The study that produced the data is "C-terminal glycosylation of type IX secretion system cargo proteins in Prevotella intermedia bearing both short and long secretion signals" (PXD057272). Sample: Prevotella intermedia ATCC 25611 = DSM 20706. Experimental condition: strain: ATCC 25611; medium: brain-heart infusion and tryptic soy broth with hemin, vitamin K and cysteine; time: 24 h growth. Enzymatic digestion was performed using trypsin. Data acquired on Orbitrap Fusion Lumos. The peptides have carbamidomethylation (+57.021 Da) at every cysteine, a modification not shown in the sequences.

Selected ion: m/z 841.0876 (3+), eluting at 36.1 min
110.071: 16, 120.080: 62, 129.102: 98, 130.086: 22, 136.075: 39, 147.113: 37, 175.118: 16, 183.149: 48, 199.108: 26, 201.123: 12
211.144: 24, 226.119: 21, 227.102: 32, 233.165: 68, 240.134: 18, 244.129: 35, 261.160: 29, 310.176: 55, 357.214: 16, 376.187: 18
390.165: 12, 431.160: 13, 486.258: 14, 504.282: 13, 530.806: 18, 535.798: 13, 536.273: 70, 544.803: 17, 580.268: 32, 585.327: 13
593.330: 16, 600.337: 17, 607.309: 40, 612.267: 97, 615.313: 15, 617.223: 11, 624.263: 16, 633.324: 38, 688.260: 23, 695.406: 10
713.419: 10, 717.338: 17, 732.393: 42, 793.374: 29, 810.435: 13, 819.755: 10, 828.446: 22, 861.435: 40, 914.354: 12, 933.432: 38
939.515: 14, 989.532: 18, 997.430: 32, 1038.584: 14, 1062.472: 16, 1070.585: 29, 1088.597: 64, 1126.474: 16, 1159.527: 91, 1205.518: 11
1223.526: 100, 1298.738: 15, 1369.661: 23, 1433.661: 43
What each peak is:
147.113,y1 +K
310.176,y2 +Y
536.273,y4 +PE
607.309,y5 +A
793.374,y7 +GE
997.430,y9 +GM(+15.99)
261.160,b2 +FL
600.337,b10++
129.102,y1-H2O
130.086,y1-NH3
933.432,y9-CH4SO
233.165,a2
819.755,parent-CH4SO+++
357.214,int. KEV
390.165,int. PEY
486.258,int. EKEV
120.080,imm(F)
136.075,imm(Y)
Putative IDs:
1. FLEKEVEKVPLPDGM(+15.99)GEAPEYK (0.90)
Formula: C114H177N25O37S | Monoisotopic mass: 2520.2458 Da | Precursor error: -1.9 ppm | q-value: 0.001 | Protein's organism: Prevotella intermedia | Precursor neutral mass: 2520.241 Da | Order taken from the database: F1-L2, E3-P10, L11-D13, G14-M15, G16-E17, P19-E20